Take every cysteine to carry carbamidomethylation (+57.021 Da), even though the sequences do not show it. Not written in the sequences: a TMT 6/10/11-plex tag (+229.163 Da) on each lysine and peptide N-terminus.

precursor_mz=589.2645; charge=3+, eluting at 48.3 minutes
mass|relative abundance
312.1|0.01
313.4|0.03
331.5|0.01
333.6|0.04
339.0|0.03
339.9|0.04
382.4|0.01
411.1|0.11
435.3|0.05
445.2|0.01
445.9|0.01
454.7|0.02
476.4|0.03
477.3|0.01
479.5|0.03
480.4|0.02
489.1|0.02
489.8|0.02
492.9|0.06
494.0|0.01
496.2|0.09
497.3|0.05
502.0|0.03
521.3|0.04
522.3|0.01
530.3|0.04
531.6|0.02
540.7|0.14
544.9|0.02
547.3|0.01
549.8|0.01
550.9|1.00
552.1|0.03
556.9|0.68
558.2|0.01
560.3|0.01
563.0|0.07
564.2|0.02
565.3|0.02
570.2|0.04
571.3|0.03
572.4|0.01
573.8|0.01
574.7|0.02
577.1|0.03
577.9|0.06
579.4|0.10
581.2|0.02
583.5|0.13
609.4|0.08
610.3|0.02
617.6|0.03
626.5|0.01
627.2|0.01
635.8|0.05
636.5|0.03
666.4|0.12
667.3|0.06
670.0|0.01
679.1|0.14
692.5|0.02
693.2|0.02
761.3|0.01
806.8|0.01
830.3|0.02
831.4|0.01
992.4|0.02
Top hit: EHLGPGS(ph)SQEMER
Match confidence: 80%
Alternatives: EHLGPGSS(ph)QEMER (20%)
The peaks do not settle the modification site.
From protein: Secretogranin-2 (Scg2, Q03517)
Peak labels, assuming the first:
411.1	b6^2
435.3	y3
489.1	b8-98^2
496.2	b2
530.3	y10-98^2
550.9	y9^2
556.9	prec-98^3
579.4	y10^2
583.5	prec-18^3
609.4	b3
610.3	b3+i
617.6	b10-98^2
635.8	y11^2
666.4	b4 or b10^2

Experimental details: Species of origin: Mus musculus. Protease for the digest: trypsin. Peptides were fragmented with CID and the spectra were recorded on Orbitrap Fusion. Expect fragment mass errors of up to 0.5 m/z.